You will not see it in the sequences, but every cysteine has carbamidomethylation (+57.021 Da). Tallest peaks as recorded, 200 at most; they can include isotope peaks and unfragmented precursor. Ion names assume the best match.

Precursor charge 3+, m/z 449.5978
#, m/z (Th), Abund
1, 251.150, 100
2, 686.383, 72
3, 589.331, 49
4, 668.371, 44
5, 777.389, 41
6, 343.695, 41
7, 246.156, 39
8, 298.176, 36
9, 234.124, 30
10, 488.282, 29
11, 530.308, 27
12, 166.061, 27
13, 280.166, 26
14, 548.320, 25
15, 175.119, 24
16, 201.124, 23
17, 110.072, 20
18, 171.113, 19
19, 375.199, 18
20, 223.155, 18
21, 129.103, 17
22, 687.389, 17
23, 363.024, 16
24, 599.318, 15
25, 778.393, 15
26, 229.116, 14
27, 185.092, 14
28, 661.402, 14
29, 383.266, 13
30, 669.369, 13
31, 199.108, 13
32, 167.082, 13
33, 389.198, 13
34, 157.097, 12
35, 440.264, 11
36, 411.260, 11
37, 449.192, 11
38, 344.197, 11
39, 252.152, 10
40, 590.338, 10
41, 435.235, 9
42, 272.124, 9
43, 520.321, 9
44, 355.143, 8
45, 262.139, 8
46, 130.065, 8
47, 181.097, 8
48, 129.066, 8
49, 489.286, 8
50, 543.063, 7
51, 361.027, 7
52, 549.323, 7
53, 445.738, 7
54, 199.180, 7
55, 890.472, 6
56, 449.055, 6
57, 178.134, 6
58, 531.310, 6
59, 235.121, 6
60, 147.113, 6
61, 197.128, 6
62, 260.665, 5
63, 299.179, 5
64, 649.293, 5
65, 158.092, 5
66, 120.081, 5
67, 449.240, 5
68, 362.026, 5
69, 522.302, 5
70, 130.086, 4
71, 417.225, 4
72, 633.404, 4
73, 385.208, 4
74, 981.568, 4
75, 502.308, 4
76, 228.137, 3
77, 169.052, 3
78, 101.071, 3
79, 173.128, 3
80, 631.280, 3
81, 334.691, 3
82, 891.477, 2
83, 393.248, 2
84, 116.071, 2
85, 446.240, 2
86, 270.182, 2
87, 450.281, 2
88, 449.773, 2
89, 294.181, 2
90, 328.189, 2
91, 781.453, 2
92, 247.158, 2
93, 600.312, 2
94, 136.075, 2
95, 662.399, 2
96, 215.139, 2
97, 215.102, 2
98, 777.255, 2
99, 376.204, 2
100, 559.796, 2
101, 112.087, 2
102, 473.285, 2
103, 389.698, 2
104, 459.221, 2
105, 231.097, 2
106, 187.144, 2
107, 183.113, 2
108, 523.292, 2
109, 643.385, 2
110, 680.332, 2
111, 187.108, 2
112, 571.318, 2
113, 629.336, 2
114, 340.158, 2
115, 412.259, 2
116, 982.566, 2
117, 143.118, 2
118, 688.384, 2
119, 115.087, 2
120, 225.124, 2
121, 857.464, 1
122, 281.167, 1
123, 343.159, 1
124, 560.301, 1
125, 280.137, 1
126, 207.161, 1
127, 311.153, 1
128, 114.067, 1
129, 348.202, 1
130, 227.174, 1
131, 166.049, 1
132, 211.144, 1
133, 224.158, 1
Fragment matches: 110.07 imm H, 112.09 imm R-NH3, 157.10 internal PS-CO, 158.09 y(1)-NH3, 167.08 internal PS-H2O, 171.11 internal PT-CO, 173.13 internal SL-CO, 175.12 y(1), 181.10 internal PT-H2O, 183.11 internal SL-H2O, 185.09 internal PS, 187.14 internal TL-CO, 197.13 internal TL-H2O, 199.11 internal PT, 199.18 internal LI-CO, 201.12 internal SL, 211.14 internal IP, 215.14 internal TL, 223.16 a(2), 224.16 a(2) isotope, 227.17 internal LI, 235.12 internal HP, 246.16 y(2), 247.16 y(2) isotope, 251.15 b(2), 252.15 b(2) isotope, 280.17 internal PSL-H2O, 281.17 internal PSL-H2O isotope, 298.18 internal PSL, 299.18 internal PSL isotope, 334.69 y(6)-H2O++, 343.70 y(6)++, 344.20 y(6)++ isotope, 348.20 b(3), 375.20 y(3), 376.20 y(3) isotope, 411.26 internal PSLI, 412.26 internal PSLI isotope, 417.23 b(4)-H2O, 435.24 b(4), 488.28 y(4), 489.29 y(4) isotope, 520.32 a(5), 530.31 b(5)-H2O, 531.31 b(5)-H2O isotope, 548.32 b(5), 549.32 b(5) isotope, 571.32 y(5)-H2O, 589.33 y(5), 590.34 y(5) isotope, 661.40 b(6), 668.37 y(6)-H2O, 669.37 y(6)-H2O isotope, 686.38 y(6), 687.39 y(6) isotope, 781.45 y(7)-H2O, 981.57 y(9)-H2O, 982.57 y(9)-H2O isotope
Proposed peptide: LHPSLIPTLEAR - almost certain
Mods: none
Share of listed intensity explained: 66%
Organism: Myxococcus xanthus
Residues the ladder does not order: L1-H2

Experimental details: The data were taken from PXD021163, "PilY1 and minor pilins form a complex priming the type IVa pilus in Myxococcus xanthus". Material from Myxococcus xanthus DK 1622 was analysed. Conditions of this sample: strain: DK1622 derivative. Proteolytic enzyme: trypsin. Instrument for these spectra: Q Exactive.